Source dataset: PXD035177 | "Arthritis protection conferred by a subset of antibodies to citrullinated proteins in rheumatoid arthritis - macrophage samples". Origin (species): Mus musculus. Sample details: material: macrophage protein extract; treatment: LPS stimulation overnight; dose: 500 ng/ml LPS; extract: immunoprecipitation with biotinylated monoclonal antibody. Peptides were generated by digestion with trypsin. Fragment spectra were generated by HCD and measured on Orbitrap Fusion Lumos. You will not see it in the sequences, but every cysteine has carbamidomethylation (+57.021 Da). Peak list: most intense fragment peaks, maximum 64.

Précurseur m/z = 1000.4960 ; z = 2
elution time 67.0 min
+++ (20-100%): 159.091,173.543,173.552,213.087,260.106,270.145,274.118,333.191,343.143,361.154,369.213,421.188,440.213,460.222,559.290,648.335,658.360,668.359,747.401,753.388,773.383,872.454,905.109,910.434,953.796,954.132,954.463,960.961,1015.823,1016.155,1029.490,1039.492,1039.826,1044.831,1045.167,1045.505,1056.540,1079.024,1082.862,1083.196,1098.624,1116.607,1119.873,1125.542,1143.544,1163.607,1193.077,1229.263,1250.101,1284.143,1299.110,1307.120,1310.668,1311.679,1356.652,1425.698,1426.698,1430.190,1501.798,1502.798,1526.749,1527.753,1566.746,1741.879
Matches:
1. VCTITDFYPGVVTVDWK | 0.99
Mods: only the fixed ones; Theoretical neutral mass: 1998.9761 Da; Mass error: +0.7 ppm; Intensity explained: 27%; Bond coverage: 9 of 16; Observed mass: 1998.977 Da
Annotated peaks: 333.191 (y2) | 648.335 (y5) | 747.401 (y6) | 1163.607 (y10) | 1310.668 (y11) | 1425.698 (y12) | 1526.749 (y13) | 260.106 (b2) | 361.154 (b3) | 343.143 (b3-H2O) | 159.091 (imm W) | 1311.679 (y11 M+1) | 1426.698 (y12 M+1) | 1527.753 (y13 M+1)